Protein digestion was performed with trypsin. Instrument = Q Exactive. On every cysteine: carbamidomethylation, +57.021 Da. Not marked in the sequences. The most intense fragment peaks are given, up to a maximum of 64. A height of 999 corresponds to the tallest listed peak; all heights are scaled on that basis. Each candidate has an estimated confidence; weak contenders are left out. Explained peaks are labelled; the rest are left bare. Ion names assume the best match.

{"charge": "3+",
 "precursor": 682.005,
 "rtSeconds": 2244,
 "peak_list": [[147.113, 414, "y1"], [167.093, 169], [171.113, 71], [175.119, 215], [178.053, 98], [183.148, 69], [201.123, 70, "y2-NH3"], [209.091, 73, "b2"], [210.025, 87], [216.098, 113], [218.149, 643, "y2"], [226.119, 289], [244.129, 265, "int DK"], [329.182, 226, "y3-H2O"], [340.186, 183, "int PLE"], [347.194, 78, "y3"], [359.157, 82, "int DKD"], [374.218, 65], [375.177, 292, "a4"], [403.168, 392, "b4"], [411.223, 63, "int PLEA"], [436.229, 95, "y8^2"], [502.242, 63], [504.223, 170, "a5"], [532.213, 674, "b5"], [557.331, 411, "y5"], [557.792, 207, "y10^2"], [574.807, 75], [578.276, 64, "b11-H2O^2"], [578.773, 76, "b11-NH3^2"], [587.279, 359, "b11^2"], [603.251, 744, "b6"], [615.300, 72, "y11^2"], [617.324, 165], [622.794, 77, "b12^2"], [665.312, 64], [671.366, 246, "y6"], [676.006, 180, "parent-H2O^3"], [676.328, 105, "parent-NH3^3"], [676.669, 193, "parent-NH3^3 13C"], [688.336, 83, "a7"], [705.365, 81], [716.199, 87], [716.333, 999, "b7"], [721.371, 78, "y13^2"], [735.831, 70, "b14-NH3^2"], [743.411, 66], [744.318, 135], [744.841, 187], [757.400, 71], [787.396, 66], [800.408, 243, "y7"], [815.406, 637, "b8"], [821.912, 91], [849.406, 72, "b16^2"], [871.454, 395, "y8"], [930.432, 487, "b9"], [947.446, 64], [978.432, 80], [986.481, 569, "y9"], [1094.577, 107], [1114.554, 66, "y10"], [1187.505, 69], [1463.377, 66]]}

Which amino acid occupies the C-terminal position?
Lysine, K.

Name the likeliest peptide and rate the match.
[-17.0265]-QPGHEALVDKDAENPLEAK
Confidence in the match: 0.99
Other possibilities: n/a

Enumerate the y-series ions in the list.
y1, y2, y3, y5, y6, y7, y8, y9, y10, y11 and y13.

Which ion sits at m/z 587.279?
The ion b11^2 gives the peak at m/z 587.279; it corresponds to the first 11 residues (QPGHEALVDKD), charge 2+.

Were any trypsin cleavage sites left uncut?
The sequence shows 1: after K10.